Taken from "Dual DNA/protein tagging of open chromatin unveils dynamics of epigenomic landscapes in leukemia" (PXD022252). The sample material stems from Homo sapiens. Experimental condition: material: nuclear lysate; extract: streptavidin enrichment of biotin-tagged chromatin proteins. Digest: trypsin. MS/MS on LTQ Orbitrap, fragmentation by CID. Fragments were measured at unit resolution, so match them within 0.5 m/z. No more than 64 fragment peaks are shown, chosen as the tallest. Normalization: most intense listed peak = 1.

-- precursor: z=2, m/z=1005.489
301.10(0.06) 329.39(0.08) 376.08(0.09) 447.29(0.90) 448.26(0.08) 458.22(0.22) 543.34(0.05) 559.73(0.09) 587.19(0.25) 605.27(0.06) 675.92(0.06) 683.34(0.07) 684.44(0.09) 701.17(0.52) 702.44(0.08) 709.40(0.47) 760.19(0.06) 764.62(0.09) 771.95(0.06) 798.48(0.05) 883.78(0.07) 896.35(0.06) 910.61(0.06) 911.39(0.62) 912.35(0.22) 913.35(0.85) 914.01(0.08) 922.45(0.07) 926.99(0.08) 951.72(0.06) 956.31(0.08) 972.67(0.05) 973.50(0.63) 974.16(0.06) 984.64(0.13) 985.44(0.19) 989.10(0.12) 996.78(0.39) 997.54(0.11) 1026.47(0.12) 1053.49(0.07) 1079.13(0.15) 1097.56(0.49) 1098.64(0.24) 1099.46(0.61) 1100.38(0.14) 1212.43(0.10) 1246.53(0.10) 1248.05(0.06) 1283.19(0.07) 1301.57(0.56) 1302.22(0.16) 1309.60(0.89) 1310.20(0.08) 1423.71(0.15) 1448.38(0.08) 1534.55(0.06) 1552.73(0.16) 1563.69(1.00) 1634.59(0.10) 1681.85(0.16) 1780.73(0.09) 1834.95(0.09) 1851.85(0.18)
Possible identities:
1) [+229.1629]-VEENPDADSDFDAK[+229.1629]: 99%
Matched intensity: 75%
Bonds covered: 11 of 13
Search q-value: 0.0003
Observed mass: 2008.963 Da
Order not fixed by the main ion series: S9-D10, F11-D12
Peak identities:
301.10(0.06)[a1] 329.39(0.08)[b1] 376.08(0.09)[y1] 447.29(0.90)[y2] 448.26(0.08)[y2 isotope] 458.22(0.22)[b2] 543.34(0.05)[none] 559.73(0.09)[none] 587.19(0.25)[b3] 605.27(0.06)[none] 675.92(0.06)[none] 683.34(0.07)[b4-H2O] 684.44(0.09)[b4-NH3] 701.17(0.52)[b4] 702.44(0.08)[none] 709.40(0.47)[y4] 760.19(0.06)[none] 764.62(0.09)[none] 771.95(0.06)[none] 798.48(0.05)[b5] 883.78(0.07)[none] 896.35(0.06)[b6-NH3] 910.61(0.06)[none] 911.39(0.62)[y6] 912.35(0.22)[y6 isotope] 913.35(0.85)[b6] 914.01(0.08)[none] 922.45(0.07)[none] 926.99(0.08)[none] 951.72(0.06)[none] 956.31(0.08)[none] 972.67(0.05)[none] 973.50(0.63)[none] 974.16(0.06)[none] 984.64(0.13)[b7] 985.44(0.19)[none] 989.10(0.12)[none] 996.78(0.39)[p-H2O 2+] 997.54(0.11)[none] 1026.47(0.12)[y7] 1053.49(0.07)[none] 1079.13(0.15)[none] 1097.56(0.49)[y8] 1098.64(0.24)[y8 isotope] 1099.46(0.61)[b8] 1100.38(0.14)[b8 isotope] 1212.43(0.10)[y9] 1246.53(0.10)[none] 1248.05(0.06)[none] 1283.19(0.07)[none] 1301.57(0.56)[b10] 1302.22(0.16)[none] 1309.60(0.89)[y10] 1310.20(0.08)[none] 1423.71(0.15)[y11] 1448.38(0.08)[none] 1534.55(0.06)[y12-H2O] 1552.73(0.16)[y12] 1563.69(1.00)[b12] 1634.59(0.10)[b13] 1681.85(0.16)[y13] 1780.73(0.09)[none] 1834.95(0.09)[none] 1851.85(0.18)[none]